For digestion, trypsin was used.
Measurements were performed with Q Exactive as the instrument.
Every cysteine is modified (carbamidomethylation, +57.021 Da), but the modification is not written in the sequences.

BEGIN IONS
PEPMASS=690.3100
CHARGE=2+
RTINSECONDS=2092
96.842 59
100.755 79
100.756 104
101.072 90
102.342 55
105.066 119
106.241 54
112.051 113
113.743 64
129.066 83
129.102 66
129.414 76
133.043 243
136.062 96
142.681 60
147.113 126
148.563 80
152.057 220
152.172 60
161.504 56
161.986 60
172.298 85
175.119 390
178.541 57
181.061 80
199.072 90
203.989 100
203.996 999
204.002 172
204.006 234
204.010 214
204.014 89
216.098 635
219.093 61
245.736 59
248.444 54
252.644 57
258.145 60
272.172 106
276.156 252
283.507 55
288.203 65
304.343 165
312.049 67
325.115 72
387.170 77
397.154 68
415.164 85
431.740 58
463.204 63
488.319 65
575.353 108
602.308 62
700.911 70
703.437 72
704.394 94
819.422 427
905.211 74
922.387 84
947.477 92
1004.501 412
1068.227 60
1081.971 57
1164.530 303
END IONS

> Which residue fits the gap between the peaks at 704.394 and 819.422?
Taking the difference yields 115.028, in agreement with aspartate (D), residue mass 115.027.

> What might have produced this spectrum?
TNCGQDESTVLR
Estimated probability: 90%
Competing matches: none

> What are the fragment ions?
101.072 = Imm-Q | 133.043 = Imm-C(cam) | 175.119 = y1 | 199.072 = b2-NH3 | 216.098 = b2 | 288.203 = y2 | 488.319 = y4 | 575.353 = y5 | 704.394 = y6 | 819.422 = y7 | 947.477 = y8 | 1004.501 = y9 | 1164.530 = y10

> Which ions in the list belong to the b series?
b2.